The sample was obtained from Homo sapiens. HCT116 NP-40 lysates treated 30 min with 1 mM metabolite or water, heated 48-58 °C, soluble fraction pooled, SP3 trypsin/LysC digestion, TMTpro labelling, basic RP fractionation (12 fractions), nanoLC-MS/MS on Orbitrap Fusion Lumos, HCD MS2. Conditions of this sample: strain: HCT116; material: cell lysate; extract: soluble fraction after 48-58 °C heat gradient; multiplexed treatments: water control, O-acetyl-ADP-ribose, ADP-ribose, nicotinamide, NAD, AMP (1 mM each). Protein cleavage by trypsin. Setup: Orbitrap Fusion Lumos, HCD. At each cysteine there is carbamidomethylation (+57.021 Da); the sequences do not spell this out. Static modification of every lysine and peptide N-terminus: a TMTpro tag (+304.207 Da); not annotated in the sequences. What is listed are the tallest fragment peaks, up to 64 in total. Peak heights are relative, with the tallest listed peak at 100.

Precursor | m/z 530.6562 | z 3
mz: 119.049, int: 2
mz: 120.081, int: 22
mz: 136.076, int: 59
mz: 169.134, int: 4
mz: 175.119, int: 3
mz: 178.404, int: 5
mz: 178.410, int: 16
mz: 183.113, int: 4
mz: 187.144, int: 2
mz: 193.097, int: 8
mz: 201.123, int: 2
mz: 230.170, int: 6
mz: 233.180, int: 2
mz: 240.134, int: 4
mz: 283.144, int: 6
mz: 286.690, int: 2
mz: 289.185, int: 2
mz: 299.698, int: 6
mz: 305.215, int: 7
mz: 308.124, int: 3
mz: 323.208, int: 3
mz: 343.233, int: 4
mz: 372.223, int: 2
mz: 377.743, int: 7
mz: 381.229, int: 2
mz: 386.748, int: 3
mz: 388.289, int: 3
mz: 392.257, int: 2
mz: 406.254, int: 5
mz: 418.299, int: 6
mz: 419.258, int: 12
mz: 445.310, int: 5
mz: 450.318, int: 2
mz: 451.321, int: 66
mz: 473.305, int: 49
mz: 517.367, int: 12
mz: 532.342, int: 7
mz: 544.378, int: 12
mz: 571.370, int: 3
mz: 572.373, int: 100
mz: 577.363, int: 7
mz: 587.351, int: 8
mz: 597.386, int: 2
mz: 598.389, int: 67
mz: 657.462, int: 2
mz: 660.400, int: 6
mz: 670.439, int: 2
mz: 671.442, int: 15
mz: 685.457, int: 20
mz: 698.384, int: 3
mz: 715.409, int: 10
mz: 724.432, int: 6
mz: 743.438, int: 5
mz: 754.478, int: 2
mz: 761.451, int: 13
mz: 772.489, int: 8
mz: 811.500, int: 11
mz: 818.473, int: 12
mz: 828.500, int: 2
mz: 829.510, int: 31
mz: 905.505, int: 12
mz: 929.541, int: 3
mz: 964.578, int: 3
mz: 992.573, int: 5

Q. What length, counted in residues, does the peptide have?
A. 9 residues in total.

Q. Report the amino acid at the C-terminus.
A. K (lysine).

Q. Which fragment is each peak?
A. y1 = 451.321, y2 = 598.389, y2 2+ = 299.698, y3 = 761.451, y3 2+ = 381.229, y4 = 818.473, y5 = 905.505, b2 = 473.305, b3 = 572.373, b4 = 685.457, b5 = 772.489, b6 = 829.510, b7 = 992.573, y3-H2O = 743.438, b5-H2O = 754.478, b6-H2O = 811.500, a2 = 445.310, a3 = 544.378, a4 = 657.462, a7 = 964.578, int. LS-H2O = 183.113, int. LS = 201.123, int. SGY = 308.124, imm. F = 120.081, imm. Y = 136.076, tag ion = 305.215

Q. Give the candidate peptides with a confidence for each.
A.
  PAVLSGYFK [99%]

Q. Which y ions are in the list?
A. y1, y2, y3, y4 and y5.

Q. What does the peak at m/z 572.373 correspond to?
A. The ion at m/z 572.373 is b3, corresponding to the first 3 residues (PAV), charge 1+.